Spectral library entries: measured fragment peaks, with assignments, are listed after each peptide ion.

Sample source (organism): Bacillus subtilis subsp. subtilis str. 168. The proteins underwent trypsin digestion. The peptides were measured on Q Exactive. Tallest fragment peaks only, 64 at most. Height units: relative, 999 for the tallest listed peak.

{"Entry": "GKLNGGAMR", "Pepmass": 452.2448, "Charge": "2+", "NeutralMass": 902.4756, "mass_to_charge": [102.0554,104.0530,116.0707,119.3833,123.3656,129.1025,136.0759,139.0871,141.1022,143.0816,147.1008,153.0656,156.2622,158.0921,161.0923,168.1135,169.0969,171.0770,175.1190,181.0973,186.1239,189.0868,191.0818,197.1644,203.1028,210.0951,211.6723,226.0824,238.1194,241.0823,241.1553,243.1081,244.0927,270.1807,281.1973,289.1314,299.2079,300.1286,306.1602,321.1644,330.1706,345.1414,354.1429,360.1787,361.1498,379.1611,387.7017,416.2045,429.2189,432.1710,434.2184,435.1994,443.7327,491.2397,508.2052,531.2392,588.2523,605.2825,624.2948,641.3284,642.3183,701.3474,718.3670,846.4556], "intensity": [31,33,32,13,10,999,15,38,39,82,10,16,10,32,106,11,75,48,175,500,471,31,11,31,10,33,78,13,11,19,11,17,32,40,179,32,91,20,18,25,20,19,17,11,31,46,58,24,14,38,34,23,30,210,11,27,64,495,30,31,11,25,503,39], "label": ["","immonium M","","","","","","","","","","","","y1-NH3","","b2-H2O","b2-NH3","","y1","","b2","","","","","","","","","","","","","","b3-H2O","y2-NH3","b3","int. NGGA","y2","","","","","","","","","y4-H2O","","","y4","","precursor-NH3++","y5","","","y6-NH3","y6","","","","y7-NH3","y7","y8"]}
Assignment confidence: 99%

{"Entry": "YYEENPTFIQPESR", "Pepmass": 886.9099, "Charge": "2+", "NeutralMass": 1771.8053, "mass_to_charge": [103.8400,136.0761,156.6874,210.8713,262.1508,293.1131,299.1388,327.1340,373.1344,456.1780,488.2480,616.3090,729.3898,748.6350,876.4578,977.5182,1074.5575,1510.8463], "intensity": [60,664,61,574,266,148,543,246,74,78,412,246,85,70,144,71,999,87], "label": ["","immonium Y","","","y2","int. YE","a2","b2","int. EEN","b3","y4","y5","y6","","y7","y8","y9",""]}
Assignment confidence: 99%

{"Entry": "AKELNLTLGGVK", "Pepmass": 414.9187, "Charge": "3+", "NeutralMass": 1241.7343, "mass_to_charge": [101.0711,102.0552,104.0169,110.0714,120.0809,129.1024,130.0867,136.0759,141.1031,143.1180,147.1130,158.0920,166.9580,171.1127,175.1189,183.1135,187.1443,197.1283,199.1810,200.1390,201.1230,210.7469,215.1384,225.1242,228.1350,244.1656,246.1802,251.1499,255.6996,262.1516,299.2078,303.2049,339.1661,344.9753,360.2248,391.1943,473.3083,503.2766,539.2892,544.2755,552.2734,556.3104,567.3257,574.3538,602.3461,867.4352], "intensity": [39,140,34,136,112,999,235,82,31,43,381,62,32,65,159,93,133,78,209,67,75,255,132,47,97,360,48,76,34,57,121,42,64,176,400,103,433,84,57,38,36,39,54,157,151,38], "label": ["","immonium E","","","","y1-H2O","y1-NH3","","","","y1","","","","","b2-NH3","","","","b2","","","","","int. LGG","","y2","","","","","y3","","","y4","","y5","","b5-NH3","","","b5","","y6","",""]}
Assignment confidence: 99%

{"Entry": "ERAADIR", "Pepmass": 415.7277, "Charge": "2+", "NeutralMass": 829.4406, "mass_to_charge": [112.0870,115.0871,116.0707,156.1137,158.0926,175.1192,209.0922,210.4505,251.1147,253.1658,269.1246,271.1769,286.1513,288.2032,322.1511,428.2251,445.2509,471.2683,474.2679,525.2430,526.2314,543.2527,545.3102,656.3379,701.4037,812.4335,830.4479], "intensity": [15,21,14,26,40,170,14,28,26,10,49,47,24,999,24,11,12,83,13,26,20,581,46,12,39,19,225], "label": ["immonium R-NH3","","","","y1-NH3","y1","","","","","b2-NH3","y2-NH3","b2","y2","","b4","","","y4","b5-H2O","b5-NH3","b5","y5","b6","y6","","precursor"]}
Assignment confidence: 99%

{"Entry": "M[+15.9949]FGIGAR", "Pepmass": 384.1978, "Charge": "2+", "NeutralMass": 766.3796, "mass_to_charge": [102.0554,110.0720,111.0558,112.0878,115.0872,116.0715,120.0813,129.1026,130.0662,130.0868,136.0759,143.1183,147.1131,148.0434,157.1337,158.0939,171.1135,175.0883,175.1194,177.1057,181.0983,183.1132,183.1496,184.0763,190.0977,201.1244,203.1182,211.3416,215.0821,229.1210,231.1136,239.1145,242.1866,243.0772,244.1308,248.1618,267.1168,286.1525,295.1122,303.1777,305.1621,319.1990,322.1883,328.1638,352.1319,352.1991,355.2532,375.6852,409.2319,416.2640,435.2720,473.2841,483.2662,510.2461,518.7589,550.2980,585.2218,602.2427,620.3511,630.3367,666.3176,696.3700,715.3256,908.4091], "intensity": [33,156,27,39,65,57,324,421,33,131,45,87,192,31,48,157,40,28,599,30,28,35,26,29,40,242,241,34,110,43,33,65,40,127,48,62,287,47,91,430,76,47,645,33,54,195,66,93,38,141,223,618,33,32,42,64,51,37,150,999,31,81,49,38], "label": ["","","","immonium R-NH3","","","immonium F","","","","","","","","","y1-NH3","","","y1","","","","","","","","","","","","b2-CH4SO","","","","","","a2","y3-NH3","b2","y3","","","","","b3","precursor-CH4SO++","","precursor-NH3++","","y4","","y5","","","","","","","y6","","","","",""]}
Assignment confidence: 99%

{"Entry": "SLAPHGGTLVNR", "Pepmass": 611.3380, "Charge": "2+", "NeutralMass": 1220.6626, "mass_to_charge": [100.6303,110.0715,112.7518,129.1021,130.0863,147.1127,150.9883,166.0611,173.1283,175.1183,201.1236,205.1688,207.1229,224.0403,235.1188,254.1527,356.0695,432.2269,475.7624,659.3820,716.4023,853.4617,861.9901,950.5074,1219.9550], "intensity": [117,495,103,325,269,157,124,320,782,171,999,101,122,557,623,106,134,327,347,159,850,815,129,475,118], "label": ["","immonium H","","","","","","","a2","y1","b2","","int. PH-CO","","int. PH","b3-H2O","","","y9++","y6","y7","y8","","y9",""]}
Assignment confidence: 99%